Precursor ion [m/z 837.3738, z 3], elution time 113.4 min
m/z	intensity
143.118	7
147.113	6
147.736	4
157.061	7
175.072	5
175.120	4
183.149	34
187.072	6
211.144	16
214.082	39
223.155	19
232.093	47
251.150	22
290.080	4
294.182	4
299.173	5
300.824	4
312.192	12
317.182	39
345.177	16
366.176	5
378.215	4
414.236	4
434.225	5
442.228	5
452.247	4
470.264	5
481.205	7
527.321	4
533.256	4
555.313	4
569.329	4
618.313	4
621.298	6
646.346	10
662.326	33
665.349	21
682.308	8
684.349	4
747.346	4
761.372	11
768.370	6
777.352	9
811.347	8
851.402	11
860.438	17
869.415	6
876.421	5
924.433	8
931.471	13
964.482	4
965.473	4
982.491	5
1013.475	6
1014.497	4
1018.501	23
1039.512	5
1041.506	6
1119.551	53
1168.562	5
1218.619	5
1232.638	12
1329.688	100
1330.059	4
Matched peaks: 147.11 = y1 +K; 434.23 = y4 +TGE; 682.31 = y6 +TM[+15.9949]; 811.35 = y7 +E; 924.43 = y8 +L; 378.22 = b3 +[+27.9949]-VIH; 621.30 = b5 +NE; 768.37 = b6 +F; 869.42 = b7 +T; 982.49 = b8 +L; 1039.51 = b9 +G; 1168.56 = b10 +E; 618.31 = y6-CH4SO; 747.35 = y7-CH4SO; 860.44 = y8-CH4SO; 851.40 = b7-H2O; 964.48 = b8-H2O; 965.47 = b8-NH3
Match: [+27.9949]-VIHNEFTLGEEC[+57.0215]ELETM[+15.9949]TGEK - very low
Observed mass: 2509.100 Da

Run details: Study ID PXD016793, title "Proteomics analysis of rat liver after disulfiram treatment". Source species: Rattus norvegicus. Sample details: strain: Sprague-Dawley; material: liver; treatment: none (standard diet alone); dose: 0 mg/kg body weight; medium: standard diet; time: 12 weeks. Digestion was done with trypsin. Spectra were acquired by HCD fragmentation; the instrument was Q Exactive.